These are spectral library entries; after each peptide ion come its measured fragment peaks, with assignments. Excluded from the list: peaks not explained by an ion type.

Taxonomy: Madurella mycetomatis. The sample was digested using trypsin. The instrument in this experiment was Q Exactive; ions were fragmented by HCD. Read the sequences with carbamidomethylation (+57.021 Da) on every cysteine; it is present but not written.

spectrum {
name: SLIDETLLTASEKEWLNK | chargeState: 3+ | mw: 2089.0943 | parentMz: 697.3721
(147.112, 0.03) <y1>;
(159.091, 0.09) <imm. W>;
(173.129, 1.00) <a2>;
(183.113, 0.05) <b2-H2O>;
(201.123, 0.40) <b2>;
(244.129, 0.05) <y2-NH3>;
(261.156, 0.17) <y2>;
(310.214, 0.04) <int. TLL-H2O>;
(328.114, 0.31) <int. DET-H2O>;
(328.221, 0.03) <int. TLL>;
(346.124, 0.26) <int. DET>;
(358.163, 0.04) <int. IDE>;
(374.241, 0.05) <y3>;
(387.186, 0.03) <int. EKE>;
(459.208, 0.10) <int. IDET>;
(557.306, 0.08) <int. KEWL>;
(560.319, 0.11) <y4>;
(671.358, 0.04) <y5-H2O>;
(672.341, 0.04) <y5-NH3>;
(817.462, 0.07) <y6>;
(946.486, 0.07) <y7>;
(1033.538, 0.17) <y8>;
(1104.568, 0.14) <y9>;
(1205.620, 0.20) <y10>;
(1318.694, 0.09) <y11>
}
Conf.: 99%